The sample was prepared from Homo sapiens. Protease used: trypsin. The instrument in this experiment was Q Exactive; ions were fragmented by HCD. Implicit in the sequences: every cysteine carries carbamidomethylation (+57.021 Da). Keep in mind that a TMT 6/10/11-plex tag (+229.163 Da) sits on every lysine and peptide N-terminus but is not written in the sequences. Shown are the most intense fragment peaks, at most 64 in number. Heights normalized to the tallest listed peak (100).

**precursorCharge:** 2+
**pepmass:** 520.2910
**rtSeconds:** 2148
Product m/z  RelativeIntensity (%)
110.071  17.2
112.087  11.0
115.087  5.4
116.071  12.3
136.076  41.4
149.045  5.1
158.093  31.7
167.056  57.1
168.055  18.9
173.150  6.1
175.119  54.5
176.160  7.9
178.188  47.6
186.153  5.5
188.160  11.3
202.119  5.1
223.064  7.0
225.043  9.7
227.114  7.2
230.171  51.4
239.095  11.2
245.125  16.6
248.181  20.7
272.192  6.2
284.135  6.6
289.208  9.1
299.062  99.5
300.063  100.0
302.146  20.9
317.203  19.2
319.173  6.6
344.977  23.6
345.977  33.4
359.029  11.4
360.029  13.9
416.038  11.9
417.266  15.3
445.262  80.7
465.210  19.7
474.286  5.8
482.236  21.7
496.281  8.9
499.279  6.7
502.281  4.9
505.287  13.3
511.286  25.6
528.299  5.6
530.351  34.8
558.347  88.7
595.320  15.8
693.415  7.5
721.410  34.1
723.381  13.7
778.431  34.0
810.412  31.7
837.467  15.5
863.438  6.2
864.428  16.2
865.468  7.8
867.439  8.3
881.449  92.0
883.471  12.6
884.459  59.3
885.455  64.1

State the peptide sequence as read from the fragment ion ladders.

Taking the precursor at m/z 520.2910 with its charge of 2+, we get a neutral mass of 1038.567 Da.

y series, reading in from the C-terminus, initial value water plus a proton (19.018):
y1 175.119: +156.101 = R
y3 319.173: +144.054 = a mass that would fit G + S
y4 482.236: +163.063 = Y
y5 595.320: +113.084 = L/I
y6 723.381: +128.061 = Q
Between the last y ion and the whole peptide (MH+): 316.19 = S with the terminal +229.16

Beginning at a proton (1.007), read the b ions from the N-terminus:
b1 317.203: +316.196 = S with the terminal +229.16
b2 445.262: +128.059 = Q
b3 558.347: +113.085 = L/I
b4 721.410: +163.063 = Y
b5 778.431: +57.021 = G
b6 865.468: +87.037 = S
MH+ - H2O - last b ion: 156.10 = R

It matches SQIYGSR, which is 1038.566 Da by calculation. Telling L from I takes more than these masses.

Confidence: high, 99%
Peak identities: immonium R-17 112.087 | immonium Y 136.076 | y1-17 158.093 | y1 175.119 | intact tag 230.171 | y2-17 245.125 | a1 289.208 | y3-17 302.146 | b1 317.203 | y3 319.173 | a2 417.266 | b2 445.262 | y4-17 465.210 | y4 482.236 | prec-18^2 511.286 | a3 530.351 | b3 558.347 | y5 595.320 | a4 693.415 | b4 721.410 | y6 723.381 | b5 778.431 | a6 837.467 | b6 865.468